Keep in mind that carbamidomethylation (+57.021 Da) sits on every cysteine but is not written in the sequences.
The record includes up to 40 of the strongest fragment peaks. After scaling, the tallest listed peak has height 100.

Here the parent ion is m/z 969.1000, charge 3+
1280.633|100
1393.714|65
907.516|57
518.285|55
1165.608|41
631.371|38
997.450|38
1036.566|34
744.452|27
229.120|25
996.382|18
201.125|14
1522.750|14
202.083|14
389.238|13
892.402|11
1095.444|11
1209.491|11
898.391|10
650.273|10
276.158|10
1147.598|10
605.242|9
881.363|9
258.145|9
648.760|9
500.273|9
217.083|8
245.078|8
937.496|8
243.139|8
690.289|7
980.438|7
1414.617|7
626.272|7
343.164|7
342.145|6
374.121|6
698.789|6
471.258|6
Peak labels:
| m/z | ion |
|---|---|
| 276.158 | y2 |
| 389.238 | y3 |
| 518.285 | y4 |
| 631.371 | y5 |
| 744.452 | y6 |
| 907.516 | y7 |
| 1036.566 | y8 |
| 1165.608 | y9 |
| 1280.633 | y10 |
| 1393.714 | y11 |
| 1522.750 | y12 |
| 229.120 | b2 |
| 343.164 | b3 |
| 471.258 | b4 |
| 881.363 | b7 |
| 996.382 | b8 |
| 1095.444 | b9 |
| 1209.491 | b10 |
| 605.242 | b10²⁺ |
| 648.760 | b11²⁺ |
| 258.145 | y2-H2O |
| 500.273 | y4-H2O |
| 1147.598 | y9-H2O |
| 898.391 | b8-H3PO4 |
| 997.450 | b9-H3PO4 |
| 1414.617 | b13-H3PO4 |
| 201.125 | a2 |
| 202.083 | NS internal |
| 217.083 | SE internal |
| 245.078 | ED internal |
| 374.121 | DEE internal |
What it could be: {"VENKS[Phospho]NEDVNSSELDEEYLIELEK": 0.99}
PTMs: phosphorylation on S5; Monoisotopic mass: 2904.2801 Da; Precursor error: -0.7 ppm; Intensity explained: 91%; Backbone bonds with an ion: 19 of 23; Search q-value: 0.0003; Protein match: Tetratricopeptide repeat protein 1 (TTC1, Q99614); Organism: Homo sapiens; Neutral mass: 2904.278 Da

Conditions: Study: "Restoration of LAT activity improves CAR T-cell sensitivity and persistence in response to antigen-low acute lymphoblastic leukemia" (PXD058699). organism=Homo sapiens. The proteins had been digested by trypsin. Instrument of acquisition: Q Exactive HF-X. Where isotope peaks gave a fragment's charge, it was converted to its singly charged m/z.